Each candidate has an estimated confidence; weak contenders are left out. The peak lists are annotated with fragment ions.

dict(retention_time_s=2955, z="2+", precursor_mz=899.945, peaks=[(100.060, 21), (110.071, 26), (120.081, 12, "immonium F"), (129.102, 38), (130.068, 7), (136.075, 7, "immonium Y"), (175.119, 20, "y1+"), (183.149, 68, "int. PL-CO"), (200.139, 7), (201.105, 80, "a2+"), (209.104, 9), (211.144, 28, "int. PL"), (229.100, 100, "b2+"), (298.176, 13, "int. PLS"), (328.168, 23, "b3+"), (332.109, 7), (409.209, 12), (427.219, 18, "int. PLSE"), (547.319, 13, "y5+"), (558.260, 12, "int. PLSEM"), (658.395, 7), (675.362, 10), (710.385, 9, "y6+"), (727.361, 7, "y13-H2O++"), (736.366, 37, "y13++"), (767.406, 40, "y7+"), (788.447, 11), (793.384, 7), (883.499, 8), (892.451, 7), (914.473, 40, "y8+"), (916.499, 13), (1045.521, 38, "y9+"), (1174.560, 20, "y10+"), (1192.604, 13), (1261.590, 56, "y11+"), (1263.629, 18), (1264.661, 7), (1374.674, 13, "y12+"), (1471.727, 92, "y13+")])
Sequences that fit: {"[Delta:H(2)C(2)]-AMVPLSEMFGYSTAIR": "fair"}

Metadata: The material is from Akkermansia muciniphila ATCC BAA-835. Sample details: strain: MucT (ATCC BAA-835); material: cells; medium: basal medium; treatment: vehicle control; time: 21 h. Proteins were cut into peptides with trypsin. Spectra were acquired by HCD fragmentation; the instrument was Orbitrap Exploris 480.